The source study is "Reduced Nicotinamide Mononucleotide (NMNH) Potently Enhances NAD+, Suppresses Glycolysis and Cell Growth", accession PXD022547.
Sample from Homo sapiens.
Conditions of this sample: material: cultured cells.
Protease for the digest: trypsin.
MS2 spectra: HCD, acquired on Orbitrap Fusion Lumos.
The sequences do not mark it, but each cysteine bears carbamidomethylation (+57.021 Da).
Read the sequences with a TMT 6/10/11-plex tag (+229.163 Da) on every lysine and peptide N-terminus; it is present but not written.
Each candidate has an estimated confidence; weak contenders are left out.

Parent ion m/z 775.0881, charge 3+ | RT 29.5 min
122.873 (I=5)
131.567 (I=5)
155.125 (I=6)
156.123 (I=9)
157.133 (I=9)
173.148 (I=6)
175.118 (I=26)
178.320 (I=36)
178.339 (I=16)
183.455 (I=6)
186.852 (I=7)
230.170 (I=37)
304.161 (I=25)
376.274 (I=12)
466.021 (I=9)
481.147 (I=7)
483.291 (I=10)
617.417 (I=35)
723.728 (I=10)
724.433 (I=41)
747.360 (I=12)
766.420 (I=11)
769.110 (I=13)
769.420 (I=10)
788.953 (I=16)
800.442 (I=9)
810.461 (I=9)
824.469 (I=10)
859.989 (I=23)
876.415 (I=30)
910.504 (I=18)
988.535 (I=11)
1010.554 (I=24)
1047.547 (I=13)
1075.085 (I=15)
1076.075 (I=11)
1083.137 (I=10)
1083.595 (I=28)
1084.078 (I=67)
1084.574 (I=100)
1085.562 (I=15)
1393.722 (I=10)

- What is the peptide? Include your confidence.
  {"KQKEMDEAATAEER": "99%"}

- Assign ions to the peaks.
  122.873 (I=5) n/a
131.567 (I=5) n/a
155.125 (I=6) n/a
156.123 (I=9) n/a
157.133 (I=9) n/a
173.148 (I=6) n/a
175.118 (I=26) y1
178.320 (I=36) n/a
178.339 (I=16) n/a
183.455 (I=6) n/a
186.852 (I=7) n/a
230.170 (I=37) intact tag
304.161 (I=25) y2
376.274 (I=12) n/a
466.021 (I=9) n/a
481.147 (I=7) n/a
483.291 (I=10) n/a
617.417 (I=35) n/a
723.728 (I=10) n/a
724.433 (I=41) b6^2+
747.360 (I=12) y7
766.420 (I=11) n/a
769.110 (I=13) n/a
769.420 (I=10) p-17^3+
788.953 (I=16) b7^2+
800.442 (I=9) n/a
810.461 (I=9) n/a
824.469 (I=10) b8^2+
859.989 (I=23) b9^2+
876.415 (I=30) y8
910.504 (I=18) b10^2+
988.535 (I=11) n/a
1010.554 (I=24) b12^2+
1047.547 (I=13) n/a
1075.085 (I=15) b13^2+
1076.075 (I=11) n/a
1083.137 (I=10) n/a
1083.595 (I=28) n/a
1084.078 (I=67) n/a
1084.574 (I=100) n/a
1085.562 (I=15) n/a
1393.722 (I=10) n/a

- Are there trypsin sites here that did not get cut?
  2 left uncut: after K1 and K3.

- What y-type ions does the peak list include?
  y1, y2, y7 and y8.